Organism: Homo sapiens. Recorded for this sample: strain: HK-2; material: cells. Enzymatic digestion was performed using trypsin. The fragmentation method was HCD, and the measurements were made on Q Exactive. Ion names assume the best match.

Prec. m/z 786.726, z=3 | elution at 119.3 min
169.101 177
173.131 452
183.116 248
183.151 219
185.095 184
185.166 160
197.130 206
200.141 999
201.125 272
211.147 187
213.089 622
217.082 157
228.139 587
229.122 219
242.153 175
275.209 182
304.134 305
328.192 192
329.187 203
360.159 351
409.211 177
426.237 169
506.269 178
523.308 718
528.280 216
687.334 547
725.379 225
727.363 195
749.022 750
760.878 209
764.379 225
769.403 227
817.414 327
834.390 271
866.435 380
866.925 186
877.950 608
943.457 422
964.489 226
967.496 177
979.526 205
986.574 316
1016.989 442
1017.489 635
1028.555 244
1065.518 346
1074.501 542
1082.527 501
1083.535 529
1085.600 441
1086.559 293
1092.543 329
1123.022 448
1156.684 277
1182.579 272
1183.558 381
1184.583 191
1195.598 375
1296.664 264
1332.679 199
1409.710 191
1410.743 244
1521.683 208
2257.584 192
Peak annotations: a2 at 183.151 | b2 at 211.147 | y2 at 275.209 | y6 at 725.379 | y19^3 at 749.022 | y13^2 at 760.878 | y15^2 at 877.950 | y16^2 at 943.457 | y8 at 967.496 | y17^2 at 1016.989 | y17^2+i at 1017.489 | y9-NH3 at 1065.518 | y18^2 at 1074.501 | y9 at 1082.527 | y9+i at 1083.535 | y19^2 at 1123.022 | y10 at 1195.598 | y11 at 1332.679
Sequence: IPDFMSFTSHIDELYESAKK
Confidence: 99%
Mods: none; Chemical formula: C107H160N24O34S; Cleavages seen: 12 of 19; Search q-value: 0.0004; Measured neutral mass: 2357.156 Da; Termini: one end was not made by the enzyme; Stretches of unproven order: S6-F7, T8-S9, E13-L14, Y15-A18